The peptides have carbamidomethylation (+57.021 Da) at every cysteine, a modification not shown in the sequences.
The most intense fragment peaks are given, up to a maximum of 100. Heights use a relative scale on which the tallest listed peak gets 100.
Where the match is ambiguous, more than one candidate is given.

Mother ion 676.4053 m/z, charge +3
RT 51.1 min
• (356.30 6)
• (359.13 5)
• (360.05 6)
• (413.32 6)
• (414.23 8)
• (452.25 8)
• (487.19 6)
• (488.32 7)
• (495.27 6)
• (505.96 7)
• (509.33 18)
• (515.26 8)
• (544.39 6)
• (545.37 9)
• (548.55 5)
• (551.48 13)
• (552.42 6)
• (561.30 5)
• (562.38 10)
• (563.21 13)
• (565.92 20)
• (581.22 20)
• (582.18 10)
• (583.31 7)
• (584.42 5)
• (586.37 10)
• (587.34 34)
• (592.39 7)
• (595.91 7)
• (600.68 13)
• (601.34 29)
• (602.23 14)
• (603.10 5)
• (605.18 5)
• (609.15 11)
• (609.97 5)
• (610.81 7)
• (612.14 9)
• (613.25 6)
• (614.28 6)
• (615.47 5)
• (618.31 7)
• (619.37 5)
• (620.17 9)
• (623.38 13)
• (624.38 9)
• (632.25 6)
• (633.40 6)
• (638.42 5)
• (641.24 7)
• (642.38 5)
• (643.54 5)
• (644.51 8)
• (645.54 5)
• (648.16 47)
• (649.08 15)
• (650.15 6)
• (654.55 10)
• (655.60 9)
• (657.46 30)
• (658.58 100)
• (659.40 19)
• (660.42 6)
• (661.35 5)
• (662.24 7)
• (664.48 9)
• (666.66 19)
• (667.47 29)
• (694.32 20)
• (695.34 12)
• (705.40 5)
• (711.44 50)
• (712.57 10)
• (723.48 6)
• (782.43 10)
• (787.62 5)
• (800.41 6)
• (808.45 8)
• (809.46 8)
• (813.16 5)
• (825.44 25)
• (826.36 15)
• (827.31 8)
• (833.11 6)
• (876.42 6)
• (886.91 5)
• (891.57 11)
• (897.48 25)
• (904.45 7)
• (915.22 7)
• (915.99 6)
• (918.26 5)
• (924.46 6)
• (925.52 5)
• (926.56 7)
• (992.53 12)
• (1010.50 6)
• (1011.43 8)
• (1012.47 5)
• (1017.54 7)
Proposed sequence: VIHINEVVLLDAPVGLVAR
Est. probability: 0.99
Modifications: none; Calculated mass: 2026.1939 Da; Precursor error: +0.1 ppm; Cleavages seen: 8 of 18
Peak annotations: 509.33 [b9(2+)], 515.26 [y5], 562.38 [y11(2+)], 565.92 [b10(2+)], 612.14 [y12(2+)], 623.38 [b11(2+)], 658.58 [b12(2+)], 711.44 [y7], 712.57 [y7 isotope], 782.43 [y8], 891.57 [b17(2+)], 897.48 [y9], 904.45 [b8], 1010.50 [y10], 1017.54 [b9]

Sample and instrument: Sample details: run type: standard; material: synthetic tryptic peptide pool. Fragment spectra were generated by CID and measured on Orbitrap Fusion ETD. Fragments were measured at unit resolution, so match them within 0.5 m/z. The peptides are synthetic standards.